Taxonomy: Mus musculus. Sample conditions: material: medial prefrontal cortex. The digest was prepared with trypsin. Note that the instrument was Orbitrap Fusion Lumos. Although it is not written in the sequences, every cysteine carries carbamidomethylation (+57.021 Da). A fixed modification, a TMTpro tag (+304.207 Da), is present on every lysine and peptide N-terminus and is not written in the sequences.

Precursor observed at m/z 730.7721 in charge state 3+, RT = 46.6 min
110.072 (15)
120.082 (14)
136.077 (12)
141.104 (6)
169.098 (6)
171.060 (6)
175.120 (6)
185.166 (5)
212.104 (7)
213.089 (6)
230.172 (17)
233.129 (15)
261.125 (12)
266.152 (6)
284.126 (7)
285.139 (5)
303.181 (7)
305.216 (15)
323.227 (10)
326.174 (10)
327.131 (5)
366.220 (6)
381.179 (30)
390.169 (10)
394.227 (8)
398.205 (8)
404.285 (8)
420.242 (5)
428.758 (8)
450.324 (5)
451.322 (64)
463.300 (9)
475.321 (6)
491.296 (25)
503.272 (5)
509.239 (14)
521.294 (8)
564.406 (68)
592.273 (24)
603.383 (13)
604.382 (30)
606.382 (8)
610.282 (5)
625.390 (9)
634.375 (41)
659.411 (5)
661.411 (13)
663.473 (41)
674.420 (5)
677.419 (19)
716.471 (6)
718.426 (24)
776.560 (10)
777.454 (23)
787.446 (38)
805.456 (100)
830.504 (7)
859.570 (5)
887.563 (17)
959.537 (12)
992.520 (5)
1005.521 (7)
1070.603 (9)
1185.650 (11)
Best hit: WIGGSPPADQTLVIK
Confidence in the match: strong, 90%
Elemental formula: C89[13C]14H166N20[15N]4O27; Calculated mass: 2189.2705 Da; Mass error: +10.9 ppm; Intensity explained: 52%; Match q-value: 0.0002; From protein: Gamma-aminobutyric acid type B receptor subunit 1 (Gabbr1, Q9WV18); Taxon: Mus musculus; Measured neutral mass: 2189.294 Da; Order not fixed by the main ion series: P6-A8, D9-T11
Labelled peaks: {"y1": 451.322, "y2": 564.406, "y3": 663.473, "y4": 776.560, "b1": 491.296, "b2": 604.382, "b4": 718.426, "b5": 805.456, "b8": 1070.603, "b5-H2O": 787.446, "a1": 463.300, "int. PA-CO": 141.104, "int. PA": 169.098, "int. PPA": 266.152, "int. PAD": 284.126, "int. PPAD": 381.179, "int. PPADQ": 509.239, "int. PPADQT": 610.282, "cleaved tag": 305.216}